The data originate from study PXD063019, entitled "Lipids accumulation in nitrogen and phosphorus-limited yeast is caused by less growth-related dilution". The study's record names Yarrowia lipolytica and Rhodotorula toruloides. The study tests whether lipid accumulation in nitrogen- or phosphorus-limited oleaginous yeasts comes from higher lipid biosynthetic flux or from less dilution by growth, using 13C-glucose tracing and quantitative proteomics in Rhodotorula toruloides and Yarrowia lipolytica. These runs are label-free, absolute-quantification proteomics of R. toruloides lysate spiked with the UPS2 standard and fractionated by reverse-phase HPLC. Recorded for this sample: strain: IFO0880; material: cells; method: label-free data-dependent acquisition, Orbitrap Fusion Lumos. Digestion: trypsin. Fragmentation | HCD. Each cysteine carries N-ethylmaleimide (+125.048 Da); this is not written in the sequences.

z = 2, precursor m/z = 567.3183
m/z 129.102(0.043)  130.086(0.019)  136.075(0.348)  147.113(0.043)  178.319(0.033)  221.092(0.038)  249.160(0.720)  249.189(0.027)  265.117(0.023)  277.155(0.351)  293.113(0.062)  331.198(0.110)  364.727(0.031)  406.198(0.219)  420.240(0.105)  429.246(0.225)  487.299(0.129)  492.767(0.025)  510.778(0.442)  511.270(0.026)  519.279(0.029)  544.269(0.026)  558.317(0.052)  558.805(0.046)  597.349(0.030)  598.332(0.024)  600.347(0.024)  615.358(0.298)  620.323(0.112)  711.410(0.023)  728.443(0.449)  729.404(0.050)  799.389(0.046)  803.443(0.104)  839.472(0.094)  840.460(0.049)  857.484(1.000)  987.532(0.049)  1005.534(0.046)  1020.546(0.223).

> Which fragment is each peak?
147.113 → y1
331.198 → y3
487.299 → y4
615.358 → y5
728.443 → y6
364.727 → y6++
857.484 → y7
429.246 → y7++
1020.546 → y8
510.778 → y8++
277.155 → b2
406.198 → b3
519.279 → b4
803.443 → b6
987.532 → b8
129.102 → y1-H2O
130.086 → y1-NH3
597.349 → y5-H2O
598.332 → y5-NH3
711.410 → y6-NH3
839.472 → y7-H2O
840.460 → y7-NH3
420.240 → y7-H2O++
249.160 → a2
558.317 → p-H2O++
558.805 → p-NH3++
265.117 → internal YE-CO
293.113 → internal YE
136.075 → imm Y

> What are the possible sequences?
LYELQRPSK
Confidence: very high, 99%

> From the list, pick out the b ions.
b2, b3, b4, b6 and b8.